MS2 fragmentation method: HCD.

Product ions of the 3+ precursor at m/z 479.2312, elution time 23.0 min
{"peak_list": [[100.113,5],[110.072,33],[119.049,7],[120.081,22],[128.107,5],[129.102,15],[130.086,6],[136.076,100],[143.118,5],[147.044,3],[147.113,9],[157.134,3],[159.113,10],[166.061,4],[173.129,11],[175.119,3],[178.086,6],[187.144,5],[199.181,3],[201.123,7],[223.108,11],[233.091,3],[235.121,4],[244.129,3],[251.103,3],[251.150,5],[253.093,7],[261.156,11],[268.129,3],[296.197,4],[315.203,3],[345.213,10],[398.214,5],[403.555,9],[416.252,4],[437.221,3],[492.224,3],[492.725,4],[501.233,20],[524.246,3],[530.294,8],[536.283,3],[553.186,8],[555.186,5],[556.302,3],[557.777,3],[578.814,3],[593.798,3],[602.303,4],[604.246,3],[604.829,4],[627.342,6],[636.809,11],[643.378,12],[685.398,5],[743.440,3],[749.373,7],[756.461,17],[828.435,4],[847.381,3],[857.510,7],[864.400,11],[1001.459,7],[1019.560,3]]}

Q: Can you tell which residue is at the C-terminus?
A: K, that is, lysine.

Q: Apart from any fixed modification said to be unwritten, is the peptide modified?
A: No reportable modification.

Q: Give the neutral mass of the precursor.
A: 1434.672 Da, found by subtracting 1.00728 from the m/z and multiplying the difference by 3.

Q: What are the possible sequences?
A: {"YSAIHDFGFHNK": "99%"}

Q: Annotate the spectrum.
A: 110.072 = Imm-H | 120.081 = Imm-F | 129.102 = y(1)-H2O+ | 130.086 = y(1)-NH3+ | 136.076 = Imm-Y | 147.113 = y(1)+ | 223.108 = a(2)+ | 233.091 = b(2)-H2O+ | 244.129 = y(2)-NH3+ | 251.103 = b(2)+ | 251.150 = internal IH | 253.093 = internal HD | 261.156 = y(2)+ | 398.214 = y(3)+ | 492.224 = y(8)-H2O++ | 501.233 = y(8)++ | 557.777 = y(9)++ | 602.303 = y(5)+ | 636.809 = y(11)++ | 749.373 = y(6)+ | 847.381 = y(7)-NH3+ | 864.400 = y(7)+ | 1001.459 = y(8)+

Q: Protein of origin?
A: Annexin A10 (ANXA10, Q9UJ72), residues 257 to 268.

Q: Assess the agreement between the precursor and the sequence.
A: Error +2.6 ppm vs. calculated m/z 479.2300.

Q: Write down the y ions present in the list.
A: y1, y2, y3, y5, y6, y7, y8, y9 and y11.

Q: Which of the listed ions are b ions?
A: b2.